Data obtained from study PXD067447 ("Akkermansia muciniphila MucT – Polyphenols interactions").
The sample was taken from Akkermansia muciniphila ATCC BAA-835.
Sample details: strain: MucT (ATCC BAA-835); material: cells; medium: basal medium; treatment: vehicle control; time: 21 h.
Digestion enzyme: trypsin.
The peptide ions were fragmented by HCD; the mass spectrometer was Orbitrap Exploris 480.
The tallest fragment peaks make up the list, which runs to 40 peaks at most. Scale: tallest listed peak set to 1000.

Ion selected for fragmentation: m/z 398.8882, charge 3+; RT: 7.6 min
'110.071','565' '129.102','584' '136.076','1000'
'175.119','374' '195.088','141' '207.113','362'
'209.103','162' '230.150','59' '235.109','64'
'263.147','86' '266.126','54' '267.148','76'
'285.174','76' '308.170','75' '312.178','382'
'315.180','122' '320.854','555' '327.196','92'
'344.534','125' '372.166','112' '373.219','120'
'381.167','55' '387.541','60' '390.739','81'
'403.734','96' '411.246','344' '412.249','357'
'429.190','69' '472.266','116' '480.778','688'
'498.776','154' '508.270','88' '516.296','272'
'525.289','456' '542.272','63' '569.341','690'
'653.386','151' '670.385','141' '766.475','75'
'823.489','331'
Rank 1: YAHGLKNVHR
Probability correct: 99%
Backbone bonds with an ion: 9 of 9; Source protein: N-acetylglucosamine-6-phosphate deacetylase (Amuc_0948, B2UQP5); Species: Akkermansia muciniphila
Peaks accounted for:
* 175.119 = y1
* 312.178 = y2
* 411.246 = y3
* 525.289 = y4
* 263.147 = y4++
* 653.386 = y5
* 327.196 = y5++
* 766.475 = y6
* 823.489 = y7
* 412.249 = y7++
* 480.778 = y8++
* 320.854 = y8+++
* 516.296 = y9++
* 344.534 = y9+++
* 235.109 = b2
* 372.166 = b3
* 429.190 = b4
* 542.272 = b5
* 403.734 = y7-NH3++
* 472.266 = y8-NH3++
* 207.113 = a2
* 195.088 = internal HG
* 209.103 = internal AH
* 266.126 = internal AHG
* 308.170 = internal HGL
* 110.071 = imm. H
* 136.076 = imm. Y